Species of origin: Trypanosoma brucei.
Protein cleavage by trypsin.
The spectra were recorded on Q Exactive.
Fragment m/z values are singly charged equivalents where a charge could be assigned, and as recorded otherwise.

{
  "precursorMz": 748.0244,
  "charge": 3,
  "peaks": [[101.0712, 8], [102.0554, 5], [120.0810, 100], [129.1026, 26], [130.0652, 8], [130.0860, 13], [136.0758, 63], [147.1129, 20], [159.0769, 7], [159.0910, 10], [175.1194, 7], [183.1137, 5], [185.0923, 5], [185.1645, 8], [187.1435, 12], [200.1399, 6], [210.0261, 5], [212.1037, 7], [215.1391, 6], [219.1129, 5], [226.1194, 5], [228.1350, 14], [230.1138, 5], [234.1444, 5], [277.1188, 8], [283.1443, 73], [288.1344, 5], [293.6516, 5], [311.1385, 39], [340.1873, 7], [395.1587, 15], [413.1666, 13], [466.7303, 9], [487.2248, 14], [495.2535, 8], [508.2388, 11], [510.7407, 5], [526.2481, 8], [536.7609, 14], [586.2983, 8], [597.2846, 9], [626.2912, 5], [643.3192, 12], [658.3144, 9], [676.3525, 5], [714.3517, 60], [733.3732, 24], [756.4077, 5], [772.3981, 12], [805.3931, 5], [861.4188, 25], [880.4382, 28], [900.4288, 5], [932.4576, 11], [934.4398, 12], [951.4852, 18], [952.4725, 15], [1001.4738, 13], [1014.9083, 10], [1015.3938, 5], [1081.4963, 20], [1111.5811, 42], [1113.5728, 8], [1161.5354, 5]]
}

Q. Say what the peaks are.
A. 147.1129 -> y1, 234.1444 -> y2, 676.3525 -> y6, 805.3931 -> y7, 934.4398 -> y8, 1081.4963 -> y9, 487.2248 -> b4, 586.2983 -> b5, 293.6516 -> b5^2, 714.3517 -> b6, 861.4188 -> b7, 932.4576 -> b8, 466.7303 -> b8^2, 129.1026 -> y1-18, 130.0860 -> y1-17, 1001.4738 -> b9-18, 536.7609 -> b10-18^2, 212.1037 -> internal-ASA-18, 230.1138 -> internal-ASA, 101.0712 -> imm Q, 102.0554 -> imm E, 120.0810 -> imm F

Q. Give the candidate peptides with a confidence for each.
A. RDTNVQFASAAFEEAEELSK
Chance of being right: 0.99

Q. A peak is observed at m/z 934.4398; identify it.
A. m/z 934.4398 represents y8, namely the last 8 residues (EEAEELSK), charge 1+.

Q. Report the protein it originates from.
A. Transmembrane protein (Tb11.01.5120, Q382I5), residues 614 to 633.